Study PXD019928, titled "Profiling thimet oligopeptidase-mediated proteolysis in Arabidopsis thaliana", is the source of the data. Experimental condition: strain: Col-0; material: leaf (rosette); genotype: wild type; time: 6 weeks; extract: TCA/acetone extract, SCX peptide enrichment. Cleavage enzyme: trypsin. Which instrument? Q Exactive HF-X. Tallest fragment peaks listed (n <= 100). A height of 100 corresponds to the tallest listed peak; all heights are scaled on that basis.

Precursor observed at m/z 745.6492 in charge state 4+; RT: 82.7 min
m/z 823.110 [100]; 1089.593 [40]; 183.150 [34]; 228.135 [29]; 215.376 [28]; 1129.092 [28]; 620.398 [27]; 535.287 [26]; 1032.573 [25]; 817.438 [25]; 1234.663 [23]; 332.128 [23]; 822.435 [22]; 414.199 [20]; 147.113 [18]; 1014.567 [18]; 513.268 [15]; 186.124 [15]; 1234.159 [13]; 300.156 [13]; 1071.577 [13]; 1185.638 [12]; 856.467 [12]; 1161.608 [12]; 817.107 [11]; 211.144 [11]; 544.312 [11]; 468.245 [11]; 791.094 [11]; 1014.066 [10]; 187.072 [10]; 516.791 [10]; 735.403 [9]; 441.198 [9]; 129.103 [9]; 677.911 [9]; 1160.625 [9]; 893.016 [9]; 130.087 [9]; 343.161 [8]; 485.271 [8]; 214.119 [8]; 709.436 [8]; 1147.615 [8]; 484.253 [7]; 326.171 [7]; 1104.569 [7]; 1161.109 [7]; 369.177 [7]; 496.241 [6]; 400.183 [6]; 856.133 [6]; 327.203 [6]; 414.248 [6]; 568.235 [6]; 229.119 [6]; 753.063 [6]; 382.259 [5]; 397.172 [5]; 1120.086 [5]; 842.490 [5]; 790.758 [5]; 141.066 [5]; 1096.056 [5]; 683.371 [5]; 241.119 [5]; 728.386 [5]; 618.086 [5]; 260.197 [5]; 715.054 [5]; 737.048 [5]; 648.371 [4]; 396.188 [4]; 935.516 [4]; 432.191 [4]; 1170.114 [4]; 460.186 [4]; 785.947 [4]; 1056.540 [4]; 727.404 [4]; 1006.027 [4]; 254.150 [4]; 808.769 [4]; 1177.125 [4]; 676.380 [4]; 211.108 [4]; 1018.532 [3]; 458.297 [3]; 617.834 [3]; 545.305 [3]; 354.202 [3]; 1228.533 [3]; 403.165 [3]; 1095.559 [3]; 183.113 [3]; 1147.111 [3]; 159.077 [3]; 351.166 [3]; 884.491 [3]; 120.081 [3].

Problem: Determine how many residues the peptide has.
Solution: 27 residues.

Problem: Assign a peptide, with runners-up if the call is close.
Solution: ADLNVPLDDNQTITDDTRIRAAIPTIK [near certain]

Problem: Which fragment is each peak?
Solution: 129.10 -> y_1-H2O | 130.09 -> y_1-NH3 | 147.11 -> y_1 | 159.08 -> a_2 | 187.07 -> b_2 | 260.20 -> y_2 | 300.16 -> b_3 | 326.17 -> int. PLD | 327.20 -> int. LNV | 343.16 -> int. DLN | 396.19 -> b_4-H2O | 397.17 -> b_4-NH3 | 414.20 -> b_4 | 441.20 -> int. PLDD | 458.30 -> y_4 | 485.27 -> a_5 | 496.24 -> b_5-NH3 | 513.27 -> b_5 | 620.40 -> y_11++ | 676.38 -> y_18+++ | 677.91 -> y_12++ | 753.06 -> y_20+++ | 785.95 -> y_14++ | 790.76 -> y_21+++ | 791.09 -> y_21+++ iso1 | 823.11 -> y_22+++ | 842.49 -> y_15++ | 856.13 -> y_23+++ | 856.47 -> y_23+++ iso1 | 893.02 -> y_16++ | 1014.07 -> y_18++ | 1014.57 -> y_18++ iso1 | 1071.58 -> y_19++ | 1120.09 -> y_20-H2O++ | 1129.09 -> y_20++ | 1177.13 -> y_21-NH3++ | 1185.64 -> y_21++ | 1234.16 -> y_22++ | 1234.66 -> y_22++ iso1

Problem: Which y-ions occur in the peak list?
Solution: y1, y2, y4, y11, y12, y14, y15, y16, y18, y19, y20, y21, y22 and y23.

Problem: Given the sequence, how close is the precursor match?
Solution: Using the theoretical m/z of 745.6491, one obtains an error of +0.1 ppm.

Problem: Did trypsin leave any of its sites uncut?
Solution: 2, located after R18 and R20.